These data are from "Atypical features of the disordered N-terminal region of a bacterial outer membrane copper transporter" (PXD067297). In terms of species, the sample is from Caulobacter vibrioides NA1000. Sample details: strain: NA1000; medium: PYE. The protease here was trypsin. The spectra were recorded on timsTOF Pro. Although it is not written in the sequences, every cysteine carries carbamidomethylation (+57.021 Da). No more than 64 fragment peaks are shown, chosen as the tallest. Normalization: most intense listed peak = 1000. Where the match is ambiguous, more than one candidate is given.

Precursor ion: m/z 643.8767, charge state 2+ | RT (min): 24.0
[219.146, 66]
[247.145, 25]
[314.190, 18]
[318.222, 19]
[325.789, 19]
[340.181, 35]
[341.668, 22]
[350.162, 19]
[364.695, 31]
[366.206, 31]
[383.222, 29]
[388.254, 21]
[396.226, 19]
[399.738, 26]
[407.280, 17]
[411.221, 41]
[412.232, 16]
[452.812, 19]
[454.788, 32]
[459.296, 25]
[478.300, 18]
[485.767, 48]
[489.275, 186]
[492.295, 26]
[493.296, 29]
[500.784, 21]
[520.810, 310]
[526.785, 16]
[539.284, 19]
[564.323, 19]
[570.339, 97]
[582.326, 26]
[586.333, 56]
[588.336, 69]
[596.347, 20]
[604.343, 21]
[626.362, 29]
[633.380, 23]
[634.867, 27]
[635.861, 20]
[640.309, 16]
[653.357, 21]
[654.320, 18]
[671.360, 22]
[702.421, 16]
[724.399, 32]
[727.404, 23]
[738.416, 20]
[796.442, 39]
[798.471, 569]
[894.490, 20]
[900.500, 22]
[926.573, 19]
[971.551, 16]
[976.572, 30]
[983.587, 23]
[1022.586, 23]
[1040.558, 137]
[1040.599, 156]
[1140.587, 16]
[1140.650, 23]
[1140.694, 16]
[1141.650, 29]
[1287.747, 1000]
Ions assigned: 388.254 is y4, 459.296 is y5, 588.336 is y6, 798.471 is y8, 399.738 is y8^2, 926.573 is y9, 983.587 is y10, 492.295 is y10^2, 1040.599 is y11, 520.810 is y11^2, 570.339 is y12^2, 247.145 is b2, 489.275 is b5, 586.333 is b6, 485.767 is b10^2, 1140.650 is b12, 454.788 is y9-H2O^2, 1022.586 is y11-H2O, 219.146 is a2, 634.867 is precursor-H2O^2, 411.221 is internal PLEA, 1141.650 is b12 M+1
ID: FVGGKPLEAAAVK, very high, 99%
Mods: none | Precursor mass error: -0.4 ppm | Share of listed intensity explained: 48% | Cleavages seen: 11 of 12 | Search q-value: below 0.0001 | From protein: Phosphoglucosamine mutase (glmM, B8GXK7) | Protein positions: 383-395 | Protein's organism: Caulobacter vibrioides | Observed mass: 1285.739 Da | Order taken from the database: A11-V12